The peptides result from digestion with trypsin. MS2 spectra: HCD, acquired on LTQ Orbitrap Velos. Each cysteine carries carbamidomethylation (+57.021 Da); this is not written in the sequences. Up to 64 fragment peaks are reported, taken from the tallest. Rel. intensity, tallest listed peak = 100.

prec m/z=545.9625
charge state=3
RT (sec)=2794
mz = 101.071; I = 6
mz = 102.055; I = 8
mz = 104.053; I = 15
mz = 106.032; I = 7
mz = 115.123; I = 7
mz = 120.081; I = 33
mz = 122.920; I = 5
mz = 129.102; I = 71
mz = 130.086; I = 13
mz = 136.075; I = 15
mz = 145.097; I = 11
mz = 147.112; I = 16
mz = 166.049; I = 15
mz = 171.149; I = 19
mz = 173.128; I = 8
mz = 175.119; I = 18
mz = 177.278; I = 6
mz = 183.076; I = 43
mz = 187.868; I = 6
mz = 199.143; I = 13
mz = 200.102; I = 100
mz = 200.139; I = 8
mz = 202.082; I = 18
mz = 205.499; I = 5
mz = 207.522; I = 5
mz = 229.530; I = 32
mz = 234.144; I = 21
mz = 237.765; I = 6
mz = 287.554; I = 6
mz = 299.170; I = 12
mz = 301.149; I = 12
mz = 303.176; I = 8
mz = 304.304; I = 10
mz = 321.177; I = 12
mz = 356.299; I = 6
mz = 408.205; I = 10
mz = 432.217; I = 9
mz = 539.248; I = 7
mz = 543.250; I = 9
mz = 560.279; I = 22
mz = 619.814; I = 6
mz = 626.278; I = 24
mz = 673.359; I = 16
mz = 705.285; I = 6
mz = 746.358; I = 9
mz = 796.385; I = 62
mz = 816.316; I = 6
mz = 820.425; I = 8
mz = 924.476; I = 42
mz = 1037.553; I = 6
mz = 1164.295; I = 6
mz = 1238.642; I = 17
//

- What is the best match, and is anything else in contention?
  AQVVSNLKGISMSSSK, high, 99%

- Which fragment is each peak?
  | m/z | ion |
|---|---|
| 101.071 | immonium Q |
| 104.053 | immonium M |
| 129.102 | y1-H2O |
| 130.086 | y1-NH3 |
| 147.112 | y1 |
| 171.149 | internal VV-CO |
| 183.076 | b2-NH3 |
| 199.143 | internal VV |
| 200.102 | b2 |
| 202.082 | internal SN |
| 234.144 | y2 |
| 299.170 | b3 |
| 301.149 | internal VSN |
| 321.177 | y3 |
| 408.205 | y4 |
| 539.248 | y5 |
| 626.278 | y6 |
| 796.385 | y8 |
| 924.476 | y9 |
| 1037.553 | y10 |
| 1238.642 | y12 |
Likely interfering peptide: TAEKCDLFIQEGAR/3 at m/z 546.60, with y1 175.119, y3 303.176, y4 432.217, y5 560.279, y6 673.359, b6 705.285, y7 820.425